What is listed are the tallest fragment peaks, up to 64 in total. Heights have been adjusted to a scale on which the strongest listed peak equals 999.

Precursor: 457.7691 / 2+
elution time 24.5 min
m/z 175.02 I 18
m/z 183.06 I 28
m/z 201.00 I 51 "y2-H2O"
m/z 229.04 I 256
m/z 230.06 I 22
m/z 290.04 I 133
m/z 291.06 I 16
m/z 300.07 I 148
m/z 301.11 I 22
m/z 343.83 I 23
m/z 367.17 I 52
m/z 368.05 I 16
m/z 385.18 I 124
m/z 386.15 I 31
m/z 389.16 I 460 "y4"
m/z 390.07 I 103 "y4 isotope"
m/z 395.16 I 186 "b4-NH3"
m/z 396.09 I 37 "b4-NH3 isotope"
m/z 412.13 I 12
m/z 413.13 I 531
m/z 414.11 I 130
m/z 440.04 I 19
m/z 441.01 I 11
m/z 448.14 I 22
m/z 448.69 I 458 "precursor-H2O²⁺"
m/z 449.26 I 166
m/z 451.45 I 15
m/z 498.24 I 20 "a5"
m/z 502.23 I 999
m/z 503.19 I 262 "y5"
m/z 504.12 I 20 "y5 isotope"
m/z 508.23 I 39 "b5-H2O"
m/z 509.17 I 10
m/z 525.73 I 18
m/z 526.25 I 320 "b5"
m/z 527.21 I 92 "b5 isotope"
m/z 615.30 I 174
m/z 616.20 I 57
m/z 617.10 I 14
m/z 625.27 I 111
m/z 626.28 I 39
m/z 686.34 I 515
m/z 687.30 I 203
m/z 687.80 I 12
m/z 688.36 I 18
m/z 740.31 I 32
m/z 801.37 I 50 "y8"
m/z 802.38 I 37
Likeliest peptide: LGQLNIGIS, 75%; else PSDLILTR, 5%
More than one peptide fits the precursor and some of the fragments.
Observed mass: 913.524 Da

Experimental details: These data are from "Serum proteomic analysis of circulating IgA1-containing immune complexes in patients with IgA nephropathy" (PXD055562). The sample was taken from Homo sapiens. Sample details: material: blood serum; extract: monomeric IgA1 fraction. The digest was prepared with trypsin. Data were collected on LTQ Orbitrap Velos. Fragment m/z values are accurate only to about 0.5.